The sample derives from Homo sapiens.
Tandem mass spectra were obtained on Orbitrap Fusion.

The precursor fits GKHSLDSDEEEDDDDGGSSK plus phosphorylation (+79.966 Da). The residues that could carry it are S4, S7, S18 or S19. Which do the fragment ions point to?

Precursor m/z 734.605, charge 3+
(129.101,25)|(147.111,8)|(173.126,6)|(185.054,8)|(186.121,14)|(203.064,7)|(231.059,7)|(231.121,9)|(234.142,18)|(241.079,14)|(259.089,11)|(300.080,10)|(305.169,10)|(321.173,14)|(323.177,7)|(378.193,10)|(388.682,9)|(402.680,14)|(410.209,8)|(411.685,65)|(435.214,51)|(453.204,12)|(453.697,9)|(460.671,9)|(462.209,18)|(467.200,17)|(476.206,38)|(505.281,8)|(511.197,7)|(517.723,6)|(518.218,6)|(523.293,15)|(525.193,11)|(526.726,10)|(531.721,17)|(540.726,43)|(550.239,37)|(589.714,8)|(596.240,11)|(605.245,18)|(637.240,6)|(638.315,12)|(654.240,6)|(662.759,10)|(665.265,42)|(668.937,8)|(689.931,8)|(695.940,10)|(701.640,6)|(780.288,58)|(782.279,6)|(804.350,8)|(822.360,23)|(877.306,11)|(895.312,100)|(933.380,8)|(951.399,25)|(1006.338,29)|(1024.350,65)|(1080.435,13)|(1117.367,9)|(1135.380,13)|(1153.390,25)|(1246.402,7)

The position is S7, as in GKHSLDS[Phospho]DEEEDDDDGGSSK. Fits S7, not S4: b4 at 410.209, b5 at 523.293 and b6 at 638.315. S7 accounts for y8 at 780.288, y9 at 895.312 and y10 at 1024.350, which S18 cannot do. Fits S7, not S19: y8 at 780.288, y9 at 895.312 and y10 at 1024.350.

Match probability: 98%
Annotated peaks:
m/z 129.101: y1-18
m/z 147.111: y1
m/z 186.121: b2
m/z 203.064: int(DD-28)
m/z 231.059: int(DD)
m/z 234.142: y2
m/z 241.079: int(EE-18)
m/z 259.089: int(EE)
m/z 305.169: b3-18
m/z 321.173: y3
m/z 323.177: b3
m/z 378.193: y4
m/z 410.209: b4
m/z 411.685: b8-98(2+)
m/z 435.214: y5
m/z 453.204: int(HSLD)
m/z 460.671: b8(2+)
m/z 476.206: b9-98(2+)
m/z 505.281: b5-18
m/z 523.293: b5
m/z 525.193: b9(2+)
m/z 540.726: b10-98(2+)
m/z 550.239: y6
m/z 589.714: b10(2+)
m/z 605.245: b11-98(2+)
m/z 638.315: b6
m/z 654.240: b11(2+)
m/z 662.759: b12-98(2+)
m/z 665.265: y7
m/z 780.288: y8
m/z 822.360: b8-98
m/z 877.306: y9-18
m/z 895.312: y9
m/z 951.399: b9-98
m/z 1006.338: y10-18
m/z 1024.350: y10
m/z 1080.435: b10-98
m/z 1135.380: y11-18
m/z 1153.390: y11